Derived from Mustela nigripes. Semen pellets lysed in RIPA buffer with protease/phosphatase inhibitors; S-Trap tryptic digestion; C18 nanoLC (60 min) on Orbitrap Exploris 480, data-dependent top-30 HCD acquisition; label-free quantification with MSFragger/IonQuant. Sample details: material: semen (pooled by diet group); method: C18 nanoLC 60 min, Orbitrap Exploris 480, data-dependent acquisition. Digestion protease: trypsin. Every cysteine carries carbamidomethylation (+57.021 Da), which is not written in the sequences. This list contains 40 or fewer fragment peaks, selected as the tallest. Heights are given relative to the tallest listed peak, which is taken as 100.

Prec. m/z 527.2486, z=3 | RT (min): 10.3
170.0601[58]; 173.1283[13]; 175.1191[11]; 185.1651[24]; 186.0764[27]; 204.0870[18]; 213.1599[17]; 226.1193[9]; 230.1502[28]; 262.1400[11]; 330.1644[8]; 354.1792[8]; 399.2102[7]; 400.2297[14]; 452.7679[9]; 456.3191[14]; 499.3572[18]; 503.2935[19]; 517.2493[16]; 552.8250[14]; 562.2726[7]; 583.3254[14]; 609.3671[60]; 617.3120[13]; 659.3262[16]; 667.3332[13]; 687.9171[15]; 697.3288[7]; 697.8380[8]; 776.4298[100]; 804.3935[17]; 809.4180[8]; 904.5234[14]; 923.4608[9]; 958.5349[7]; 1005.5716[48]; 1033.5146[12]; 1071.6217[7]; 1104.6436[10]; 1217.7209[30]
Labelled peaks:
262.1400 → y2 +DK
667.3332 → y5 +YNK
804.3935 → y6 +H
1033.5146 → y8 +TQ
517.2493 → y8(2+)
617.3120 → y10(2+) +SL
697.3288 → y11(2+) +C
Ranking:
1. WCSLTQHYNKDK: fairly confident
Modifications: only the fixed ones; Chemical formula: C69H102N20O21S; Monoisotopic mass: 1578.7249 Da; Intensity explained: 12%; Bonds covered: 6 of 11; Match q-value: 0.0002; Measured neutral mass: 1578.724 Da